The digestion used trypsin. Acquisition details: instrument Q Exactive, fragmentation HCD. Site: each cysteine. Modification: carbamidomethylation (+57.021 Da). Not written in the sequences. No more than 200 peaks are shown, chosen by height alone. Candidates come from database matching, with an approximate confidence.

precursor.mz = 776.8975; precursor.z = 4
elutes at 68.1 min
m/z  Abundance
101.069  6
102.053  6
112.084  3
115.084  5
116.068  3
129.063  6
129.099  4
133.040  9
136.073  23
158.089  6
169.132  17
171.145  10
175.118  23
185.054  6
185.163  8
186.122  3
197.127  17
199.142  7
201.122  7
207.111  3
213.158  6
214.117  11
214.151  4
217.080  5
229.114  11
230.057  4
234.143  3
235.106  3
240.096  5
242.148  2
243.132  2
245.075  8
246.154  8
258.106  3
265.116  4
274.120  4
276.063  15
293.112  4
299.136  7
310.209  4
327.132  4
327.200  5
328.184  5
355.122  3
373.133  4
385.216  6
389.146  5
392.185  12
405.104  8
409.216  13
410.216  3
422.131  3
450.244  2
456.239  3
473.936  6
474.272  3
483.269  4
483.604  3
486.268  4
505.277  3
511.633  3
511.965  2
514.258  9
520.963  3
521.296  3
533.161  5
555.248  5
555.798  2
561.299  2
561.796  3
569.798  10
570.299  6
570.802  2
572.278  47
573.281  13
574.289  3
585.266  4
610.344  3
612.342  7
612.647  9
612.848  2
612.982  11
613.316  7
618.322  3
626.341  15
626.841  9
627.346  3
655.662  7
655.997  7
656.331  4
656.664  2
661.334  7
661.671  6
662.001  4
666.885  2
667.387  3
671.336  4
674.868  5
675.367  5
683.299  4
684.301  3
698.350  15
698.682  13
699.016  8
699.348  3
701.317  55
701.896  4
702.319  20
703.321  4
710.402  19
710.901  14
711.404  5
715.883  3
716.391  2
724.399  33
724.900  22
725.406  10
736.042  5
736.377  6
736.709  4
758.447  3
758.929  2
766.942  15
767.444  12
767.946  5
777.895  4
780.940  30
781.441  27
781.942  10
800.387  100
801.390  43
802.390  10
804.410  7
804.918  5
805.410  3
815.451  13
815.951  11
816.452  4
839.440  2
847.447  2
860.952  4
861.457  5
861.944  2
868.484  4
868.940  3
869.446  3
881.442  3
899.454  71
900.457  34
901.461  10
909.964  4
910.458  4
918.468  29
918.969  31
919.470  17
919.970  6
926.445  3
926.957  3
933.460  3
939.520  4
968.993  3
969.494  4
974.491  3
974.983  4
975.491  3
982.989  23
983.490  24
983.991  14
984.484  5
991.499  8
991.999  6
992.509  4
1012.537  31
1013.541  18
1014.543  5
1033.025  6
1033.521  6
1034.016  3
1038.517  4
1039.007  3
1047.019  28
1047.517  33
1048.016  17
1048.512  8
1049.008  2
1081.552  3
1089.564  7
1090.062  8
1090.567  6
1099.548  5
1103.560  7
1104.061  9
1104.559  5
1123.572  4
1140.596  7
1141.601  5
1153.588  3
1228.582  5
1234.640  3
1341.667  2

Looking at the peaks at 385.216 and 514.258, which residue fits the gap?
A difference of 129.042 is observed; it matches glutamate (E), residue mass 129.043.

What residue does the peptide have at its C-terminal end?
That is arginine (R).

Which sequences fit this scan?
LDREPNRKEIPVICDEQLVVEYYAR
ID confidence: confident

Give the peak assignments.
imm. Q 101.069; imm. E 102.053; imm. R-NH3 112.084; imm. Y 136.073; y1-NH3 158.089; int(PV-CO) 169.132; y1 175.118; int(VI-CO) 185.163; int(PV) 197.127; int(VV) 199.142; a2 201.122; int(YA-CO) 207.111; int(VI) 213.158; int(QL-CO) 214.151; int(DE-CO) 217.080; b2 229.114; int(YA) 235.106; int(EQ-H2O) 240.096; int(QL) 242.148; int(EI) 243.132; int(DE) 245.075; y2 246.154; int(EQ) 258.106; int(EY-CO) 265.116; int(IC) 274.120; int(CD) 276.063; int(EY) 293.112; int(YY-CO) 299.136; int(IPV) 310.209; int(YY) 327.132; int(VVE) 328.184; int(DEQ-H2O) 355.122; int(DEQ) 373.133; b3 385.216; int(ICD) 389.146; y6-NH3^2 392.185; int(CDE) 405.104; y3 409.216; y3 13C 410.216; b11^3 450.244; b12^3 483.269; b12^3 13C 483.604; b8^2 505.277; b4 514.258; b13^3 520.963; b13^3 13C 521.296; int(CDEQ) 533.161; y4-NH3 555.248; y9-H2O^2 561.796; b9^2 569.798; b9^2 13C 570.299; b9^2 13C2 570.802; y4 572.278; y4 13C 573.281; y4 13C2 574.289; int(PVICD) 585.266; b15^3 612.647; b15^3 13C 612.982; b15^3 13C2 613.316; b10^2 626.341; b10^2 13C 626.841; b10^2 13C2 627.346; b16^3 655.662; b16^3 13C 655.997; b16^3 13C2 656.331; b16^3 13C3 656.664; b11^2 674.868; b11^2 13C 675.367; b17^3 698.350; b17^3 13C 698.682; b17^3 13C2 699.016; b17^3 13C3 699.348; y5 701.317; y5 13C 702.319; y5 13C2 703.321; b12-NH3^2 715.883; b12^2 724.399; b12^2 13C 724.900; b12^2 13C2 725.406; b18^3 736.042; b18^3 13C 736.377; b18^3 13C2 736.709; b13^2 780.940; b13^2 13C 781.441; b13^2 13C2 781.942; y6 800.387; y6 13C 801.390; y6 13C2 802.390; b14^2 860.952; b14^2 13C 861.457; y7 899.454; y7 13C 900.457; y7 13C2 901.461; b15^2 918.468; b15^2 13C 918.969; b15^2 13C2 919.470; b15^2 13C3 919.970; y16-H2O^2 974.983; y16-H2O^2 13C 975.491; b16^2 982.989; b16^2 13C 983.490; b16^2 13C2 983.991; b16^2 13C3 984.484; y8 1012.537; y8 13C 1013.541; y8 13C2 1014.543; b17^2 1047.019; b17^2 13C 1047.517; b17^2 13C2 1048.016; b17^2 13C3 1048.512; b18^2 1103.560; b18^2 13C 1104.061; b18^2 13C2 1104.559; y9-NH3 1123.572; y9 1140.596; y9 13C 1141.601; b10-NH3 1234.640

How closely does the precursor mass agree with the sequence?
Calculation gives m/z 776.9013, hence an error of -4.9 ppm.

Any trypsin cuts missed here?
3; cleavage was missed after R3, R7 and K8.

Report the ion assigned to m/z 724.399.
That peak, m/z 724.399, is b12^2: the first 12 residues (LDREPNRKEIPV), charge 2+.